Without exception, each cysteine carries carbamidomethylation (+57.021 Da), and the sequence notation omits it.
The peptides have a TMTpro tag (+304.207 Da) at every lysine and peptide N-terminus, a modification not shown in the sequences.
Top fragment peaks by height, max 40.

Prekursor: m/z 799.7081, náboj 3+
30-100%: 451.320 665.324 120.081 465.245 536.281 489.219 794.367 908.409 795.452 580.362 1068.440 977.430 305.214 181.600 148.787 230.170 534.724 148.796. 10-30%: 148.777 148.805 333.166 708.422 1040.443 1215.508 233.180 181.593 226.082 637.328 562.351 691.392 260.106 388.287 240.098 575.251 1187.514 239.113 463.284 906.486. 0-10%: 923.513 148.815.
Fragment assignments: y1 +K 451.32; y2 +E 580.36; y3 +Q 708.42; y4 +S 795.45; y5 +Q 923.51; b1 +C 465.25; b2 +A 536.28; b3 +E 665.32; b4 +E 794.37; b5 +N 908.41; b6 +C 1068.44; b7 +F 1215.51; y2-18 562.35; y3-17 691.39; y5-17 906.49; a3 637.33; a6 1040.44; a7 1187.51; MQ internal 260.11; imm(F) 120.08; intact tag 305.21
Match: CAEENCFMQQSQEK (99%)
Monoisotopic mass: 2396.1056 Da; Bonds covered: 12 of 13; From protein: Complement C3 (C3, P01027); Position in protein: 1513-1526; Taxon: Mus musculus; Stretches of unproven order: M8-Q9

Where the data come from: Sample species: Mus musculus. Proteolysis: trypsin. Which instrument and fragmentation? Orbitrap Eclipse and HCD.